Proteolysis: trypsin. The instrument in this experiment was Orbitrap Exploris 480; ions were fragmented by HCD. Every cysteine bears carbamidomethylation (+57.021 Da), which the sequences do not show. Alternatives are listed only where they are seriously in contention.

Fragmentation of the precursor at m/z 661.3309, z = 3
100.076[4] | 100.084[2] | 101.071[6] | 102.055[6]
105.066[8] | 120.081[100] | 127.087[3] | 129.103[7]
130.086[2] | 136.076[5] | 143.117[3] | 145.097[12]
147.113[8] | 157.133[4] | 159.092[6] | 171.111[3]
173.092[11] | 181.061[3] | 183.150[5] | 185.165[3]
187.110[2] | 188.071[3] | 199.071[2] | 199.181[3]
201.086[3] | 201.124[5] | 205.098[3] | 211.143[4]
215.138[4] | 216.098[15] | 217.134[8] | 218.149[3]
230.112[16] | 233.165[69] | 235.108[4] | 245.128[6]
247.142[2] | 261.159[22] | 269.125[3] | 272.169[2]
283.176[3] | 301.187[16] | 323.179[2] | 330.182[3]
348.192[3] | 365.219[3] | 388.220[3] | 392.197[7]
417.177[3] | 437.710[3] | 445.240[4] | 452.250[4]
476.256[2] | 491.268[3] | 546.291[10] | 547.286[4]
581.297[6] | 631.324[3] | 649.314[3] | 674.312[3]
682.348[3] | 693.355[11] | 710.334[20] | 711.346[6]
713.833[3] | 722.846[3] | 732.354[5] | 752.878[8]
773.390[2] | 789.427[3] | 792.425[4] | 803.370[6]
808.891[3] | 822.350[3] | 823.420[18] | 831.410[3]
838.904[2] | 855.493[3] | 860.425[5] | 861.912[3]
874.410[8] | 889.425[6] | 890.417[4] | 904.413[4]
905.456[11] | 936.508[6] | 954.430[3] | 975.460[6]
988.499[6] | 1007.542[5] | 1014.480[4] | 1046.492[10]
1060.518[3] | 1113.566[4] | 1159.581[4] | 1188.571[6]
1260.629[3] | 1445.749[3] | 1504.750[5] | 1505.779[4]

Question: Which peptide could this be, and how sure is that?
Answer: ATPSREDFAALLEESFAK
Assignment confidence: 0.99

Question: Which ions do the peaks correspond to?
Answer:
y1 147.113
y2 218.149
y3 365.219
y4 452.250
y5 581.297
y6 710.334
y7 823.420
y8 936.508
y9 1007.542
y16++ 905.456
b2 173.092
b8 904.413
b9 975.460
b10 1046.492
b11 1159.581
y1-H2O 129.103
y1-NH3 130.086
y2-NH3 201.124
y3-NH3 348.192
b16-NH3++ 874.410
a2 145.097
E immonium 102.055
F immonium 120.081

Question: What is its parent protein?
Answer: 30S ribosomal protein S1 (rpsA, Q1MN58, Rhizobium johnstonii), residues 4 to 21; the same sequence is also encoded elsewhere (other genes: 2).